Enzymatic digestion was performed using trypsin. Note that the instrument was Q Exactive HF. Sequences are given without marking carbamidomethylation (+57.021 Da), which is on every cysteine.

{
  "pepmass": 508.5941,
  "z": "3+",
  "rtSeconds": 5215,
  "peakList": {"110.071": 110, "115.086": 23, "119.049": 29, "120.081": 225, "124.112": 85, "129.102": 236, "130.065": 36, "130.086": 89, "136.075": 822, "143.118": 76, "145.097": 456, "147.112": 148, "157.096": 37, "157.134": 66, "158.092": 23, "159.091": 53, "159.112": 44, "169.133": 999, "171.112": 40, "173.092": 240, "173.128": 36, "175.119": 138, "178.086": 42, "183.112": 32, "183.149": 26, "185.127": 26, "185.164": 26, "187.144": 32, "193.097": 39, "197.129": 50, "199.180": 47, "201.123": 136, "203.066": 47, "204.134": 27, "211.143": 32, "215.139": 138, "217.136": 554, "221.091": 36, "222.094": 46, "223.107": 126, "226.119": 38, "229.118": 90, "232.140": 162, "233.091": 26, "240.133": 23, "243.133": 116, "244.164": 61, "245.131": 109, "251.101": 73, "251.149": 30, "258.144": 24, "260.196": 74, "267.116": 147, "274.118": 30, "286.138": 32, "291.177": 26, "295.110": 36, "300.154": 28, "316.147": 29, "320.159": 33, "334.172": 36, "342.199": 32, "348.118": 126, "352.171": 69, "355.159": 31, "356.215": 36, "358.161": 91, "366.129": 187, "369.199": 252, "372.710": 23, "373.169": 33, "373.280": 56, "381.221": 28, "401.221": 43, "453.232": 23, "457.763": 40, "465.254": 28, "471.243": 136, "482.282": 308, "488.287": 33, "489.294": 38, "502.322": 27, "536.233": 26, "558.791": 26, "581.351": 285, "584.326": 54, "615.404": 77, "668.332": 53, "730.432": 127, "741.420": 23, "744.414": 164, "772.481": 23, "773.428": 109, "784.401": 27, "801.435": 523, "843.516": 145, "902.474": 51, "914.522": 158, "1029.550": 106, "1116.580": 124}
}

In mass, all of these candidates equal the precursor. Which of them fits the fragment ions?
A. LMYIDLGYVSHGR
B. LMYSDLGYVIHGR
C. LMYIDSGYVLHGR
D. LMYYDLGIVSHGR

Candidate B.

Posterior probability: 99%
Marked peaks: y1 +R = 175.119, y2 +G = 232.140, y3 +H = 369.199, y4 +I = 482.282, y5 +V = 581.351, y5++ = 291.177, y6 +Y = 744.414, y6++ = 372.710, y7 +G = 801.435, y7++ = 401.221, y8 +L = 914.522, y8++ = 457.763, y9 +D = 1029.550, y10 +S = 1116.580, y10++ = 558.791, b2 +LM = 245.131, y1-NH3 = 158.092, y3-NH3 = 352.171, y4-NH3 = 465.254, y7-NH3 = 784.401, a2 = 217.136, int(DLG) = 286.138, int(SDL) = 316.147, int(GYV) = 320.159, int(YSD-H2O) = 348.118, int(YSD) = 366.129, int(SDLG) = 373.169, imm H = 110.071, imm Y = 136.075